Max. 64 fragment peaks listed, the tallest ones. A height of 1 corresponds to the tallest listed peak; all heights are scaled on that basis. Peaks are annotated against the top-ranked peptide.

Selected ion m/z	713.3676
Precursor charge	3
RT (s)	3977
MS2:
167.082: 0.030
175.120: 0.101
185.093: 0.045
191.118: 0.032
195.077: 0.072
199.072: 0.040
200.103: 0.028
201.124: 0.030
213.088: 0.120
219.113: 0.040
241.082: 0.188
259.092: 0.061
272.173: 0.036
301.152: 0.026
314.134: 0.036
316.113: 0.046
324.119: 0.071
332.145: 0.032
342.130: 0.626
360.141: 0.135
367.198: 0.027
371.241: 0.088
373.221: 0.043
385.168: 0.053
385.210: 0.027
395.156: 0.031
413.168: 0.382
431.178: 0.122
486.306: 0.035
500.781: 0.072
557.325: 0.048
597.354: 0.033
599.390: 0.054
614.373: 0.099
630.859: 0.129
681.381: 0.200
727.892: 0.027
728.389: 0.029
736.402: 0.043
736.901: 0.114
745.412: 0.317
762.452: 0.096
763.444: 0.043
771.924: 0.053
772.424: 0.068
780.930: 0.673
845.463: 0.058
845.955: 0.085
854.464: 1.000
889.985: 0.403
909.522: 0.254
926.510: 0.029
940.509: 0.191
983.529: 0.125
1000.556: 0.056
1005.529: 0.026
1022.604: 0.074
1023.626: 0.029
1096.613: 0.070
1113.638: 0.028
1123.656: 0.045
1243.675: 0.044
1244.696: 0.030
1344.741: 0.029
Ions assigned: 854.464 is y15^2 | 780.930 is y14^2 | 342.130 is b3-H2O | 889.985 is y16^2 | 413.168 is b4-H2O | 745.412 is y13^2 | 681.381 is y12^2 | 940.509 is y17^2 | 241.082 is b2-H2O | 360.141 is b3 | 630.859 is y11^2 | 983.529 is y9-NH3 | 431.178 is b4 | 736.901 is y13-NH3^2 | 175.120 is y1 | 614.373 is y5 | 371.241 is y3 | 845.955 is y15-NH3^2 | 500.781 is y9^2 | 1096.613 is y10-NH3 | 772.424 is y14-NH3^2 | 259.092 is b2 | 845.463 is y15-H2O^2 | 1000.556 is y9 | 771.924 is y14-H2O^2 | 557.325 is y10^2 | 1243.675 is y11-NH3 | 736.402 is y13-H2O^2 | 219.113 is int AF | 597.354 is y5-NH3 | 191.118 is int AF-CO | 332.145 is a3 | 1344.741 is y12-NH3 | 926.510 is y8-NH3 | 200.103 is int AQ | 1113.638 is y10 | 301.152 is int AQT
Best hit: (ac)-SETAFAQTFLGSLESRPVR - 0.99
Calculated monoisotopic mass: 2137.0804 Da
Mass error: +0.3 ppm
Cleavages seen: 12 of 18
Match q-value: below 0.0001
Source protein: Ubiquitin-like domain-containing protein (FUG_LOCUS356233, A0A2H3G1L3)
Position in protein: 2-20
Taxon: Gibberella zeae
Looks chimeric with: LSTTIFYLLTPR (2+), giving 201.124 is b2 | 272.173 is y2 | 373.221 is y3 | 486.306 is y4 | 599.390 is y5 | 762.452 is y6 | 909.522 is y7 | 1022.604 is y8 | 1123.656 is y9

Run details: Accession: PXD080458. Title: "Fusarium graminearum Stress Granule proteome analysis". In terms of species, the sample is from Fusarium graminearum. Sample conditions: extract: stress granule-enriched fraction. The digesting enzyme was trypsin. The spectra were recorded on Q Exactive.